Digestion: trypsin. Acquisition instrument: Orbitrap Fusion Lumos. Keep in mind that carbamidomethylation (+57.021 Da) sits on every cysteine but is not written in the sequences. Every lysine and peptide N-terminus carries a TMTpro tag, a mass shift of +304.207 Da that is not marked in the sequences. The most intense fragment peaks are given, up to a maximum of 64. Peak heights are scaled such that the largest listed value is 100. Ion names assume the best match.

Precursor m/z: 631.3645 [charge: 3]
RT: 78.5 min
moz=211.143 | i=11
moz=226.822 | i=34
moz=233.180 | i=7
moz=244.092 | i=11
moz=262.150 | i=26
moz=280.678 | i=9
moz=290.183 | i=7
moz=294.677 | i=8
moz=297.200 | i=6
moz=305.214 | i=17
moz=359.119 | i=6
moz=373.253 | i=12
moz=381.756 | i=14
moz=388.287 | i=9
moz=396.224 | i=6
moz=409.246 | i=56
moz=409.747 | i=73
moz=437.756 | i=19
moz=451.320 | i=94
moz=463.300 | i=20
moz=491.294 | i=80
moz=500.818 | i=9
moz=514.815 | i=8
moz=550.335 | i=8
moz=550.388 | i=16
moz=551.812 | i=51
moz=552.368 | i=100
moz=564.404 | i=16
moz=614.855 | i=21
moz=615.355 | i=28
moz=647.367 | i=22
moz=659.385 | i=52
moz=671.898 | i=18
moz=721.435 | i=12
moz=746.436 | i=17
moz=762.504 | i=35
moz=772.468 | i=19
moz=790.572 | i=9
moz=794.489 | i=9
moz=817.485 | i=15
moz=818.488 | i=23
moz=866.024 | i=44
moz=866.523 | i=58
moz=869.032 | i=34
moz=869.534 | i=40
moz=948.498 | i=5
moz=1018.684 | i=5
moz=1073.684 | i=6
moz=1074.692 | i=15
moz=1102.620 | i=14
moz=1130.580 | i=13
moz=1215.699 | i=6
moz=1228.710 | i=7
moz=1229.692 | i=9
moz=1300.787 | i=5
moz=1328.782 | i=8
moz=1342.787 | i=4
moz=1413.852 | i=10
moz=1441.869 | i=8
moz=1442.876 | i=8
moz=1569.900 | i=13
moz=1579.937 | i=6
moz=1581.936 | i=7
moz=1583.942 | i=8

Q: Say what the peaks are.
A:
* 552.368 = y2
* 451.320 = y1
* 491.294 = b1
* 659.385 = b3
* 551.812 = y7-H2O 2+
* 762.504 = y4
* 463.300 = a1
* 772.468 = b4
* 305.214 = whole tag
* 381.756 = y4 2+
* 1130.580 = b7
* 359.119 = int(NED)
* 1215.699 = y8-H2O
* 396.224 = int(PALN)

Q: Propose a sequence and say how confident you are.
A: WPALNEDPITK
P(correct): 99%
Lower-ranked matches: none found

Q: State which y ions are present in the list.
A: y1, y2 and y4.